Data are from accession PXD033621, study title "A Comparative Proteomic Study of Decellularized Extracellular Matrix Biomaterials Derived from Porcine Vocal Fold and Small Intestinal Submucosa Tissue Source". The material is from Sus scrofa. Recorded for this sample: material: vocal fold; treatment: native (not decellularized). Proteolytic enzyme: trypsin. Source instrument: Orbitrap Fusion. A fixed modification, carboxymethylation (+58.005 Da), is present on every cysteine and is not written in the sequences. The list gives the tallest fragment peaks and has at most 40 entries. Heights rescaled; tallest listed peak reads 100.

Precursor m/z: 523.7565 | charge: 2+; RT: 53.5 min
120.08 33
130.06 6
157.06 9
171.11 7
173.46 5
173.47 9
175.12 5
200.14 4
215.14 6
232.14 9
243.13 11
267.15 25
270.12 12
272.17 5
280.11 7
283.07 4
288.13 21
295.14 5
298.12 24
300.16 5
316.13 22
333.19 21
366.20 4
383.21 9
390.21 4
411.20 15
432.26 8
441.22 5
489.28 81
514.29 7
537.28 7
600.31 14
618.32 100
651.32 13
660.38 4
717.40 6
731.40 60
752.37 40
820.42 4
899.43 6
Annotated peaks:
| m/z | ion |
|---|---|
| 175.12 | y1 +R |
| 390.21 | y3 +QS |
| 537.28 | y4 +F |
| 651.32 | y5 +N |
| 752.37 | y6 +T |
| 899.43 | y7 +F |
| 295.14 | b2 +FF |
| 441.22 | y7-H2O^2 |
| 267.15 | a2 |
| 120.08 | imm F |
Peptide call: FFTNFQSR (secure)
Modifications: none; Elemental formula: C49H67N13O13; Calculated monoisotopic mass: 1045.4981 Da; Precursor mass error: +0.3 ppm; Share of listed intensity explained: 22%; Bond coverage: 6 of 7; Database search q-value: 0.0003; Protein match: Pyridoxine-5'-phosphate oxidase (PNPO, A0A4X1UJ47); Taxon: Sus scrofa; Observed mass: 1045.498 Da; Residues whose order the peaks leave open: Q6-S7
Apparently also in the isolation window: EWIEGVTGR (2+, m/z 523.77): y2 232.14, b2 316.13, y3 333.19, y4 432.26, y5 489.28, y6 618.32, y7 731.40